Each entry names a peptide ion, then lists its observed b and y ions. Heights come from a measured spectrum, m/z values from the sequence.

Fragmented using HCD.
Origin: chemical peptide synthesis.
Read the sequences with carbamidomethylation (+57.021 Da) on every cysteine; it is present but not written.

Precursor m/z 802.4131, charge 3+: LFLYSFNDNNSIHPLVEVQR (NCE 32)
picco 175.12: 8 y1
picco 261.16: 100 b2
picco 303.18: 5 y2
picco 374.24: 21 b3
picco 402.25: 11 y3
picco 420.75: 3 y7²⁺
picco 489.28: 6 y8²⁺
picco 531.29: 16 y4
picco 537.31: 1 b4
picco 589.34: 2 y10²⁺
picco 624.34: 1 b5
picco 630.36: 8 y5
picco 646.36: 3 y11²⁺
picco 703.38: 12 y12²⁺
picco 743.44: 5 y6
picco 760.89: 9 y13²⁺
picco 817.92: 15 y14²⁺
picco 840.49: 98 y7
picco 891.45: 14 y15²⁺
picco 934.97: 32 y16²⁺
picco 977.55: 40 y8
picco 1000.48: 1 b8
picco 1016.50: 20 y17²⁺
picco 1073.04: 9 y18²⁺
picco 1090.64: 7 y9
picco 1146.57: 1 y19²⁺
picco 1177.67: 6 y10
picco 1291.71: 3 y11
picco 1405.75: 2 y12
picco 1520.78: 1 y13
picco 1634.82: 1 y14

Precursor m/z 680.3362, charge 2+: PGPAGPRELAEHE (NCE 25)
picco 285.12: 50 y2
picco 323.17: 6 b4
picco 380.19: 4 b5
picco 414.16: 7 y3
picco 485.20: 6 y4
picco 538.28: 4 b11²⁺
picco 603.30: 42 y11²⁺
picco 606.81: 100 b12²⁺
picco 631.81: 19 y12²⁺
picco 875.47: 4 b9
picco 946.51: 13 b10
picco 980.48: 6 y8
picco 1037.50: 6 y9
picco 1075.55: 65 b11

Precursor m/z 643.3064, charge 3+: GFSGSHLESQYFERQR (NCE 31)
picco 175.12: 14 y1
picco 205.10: 18 b2
picco 230.14: 6 y3²⁺
picco 292.13: 5 b3
picco 557.28: 11 y8²⁺
picco 621.80: 27 y9²⁺
picco 678.34: 47 y10²⁺
picco 686.33: 5 b7
picco 746.87: 33 y11²⁺
picco 790.38: 21 y12²⁺
picco 818.89: 50 y13²⁺
picco 862.41: 100 y14²⁺

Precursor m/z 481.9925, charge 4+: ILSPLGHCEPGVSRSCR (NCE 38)
picco 175.12: 15 y1
picco 227.18: 21 b2
picco 314.21: 2 b3
picco 333.16: 1 y5²⁺
picco 335.15: 3 y2
picco 411.21: 3 y7²⁺
picco 422.18: 10 y3
picco 448.87: 31 y11³⁺
picco 459.73: 87 y8²⁺
picco 467.88: 21 y12³⁺
picco 505.57: 12 y13³⁺
picco 524.25: 19 y9²⁺
picco 537.92: 17 y14³⁺
picco 566.93: 7 y15³⁺
picco 604.27: 90 y10²⁺
picco 672.80: 38 y11²⁺
picco 701.31: 100 y12²⁺
picco 757.85: 42 y13²⁺
picco 806.38: 10 y14²⁺
picco 849.89: 1 y15²⁺
picco 918.46: 14 y8
picco 1047.50: 1 y9
picco 1207.53: 3 y10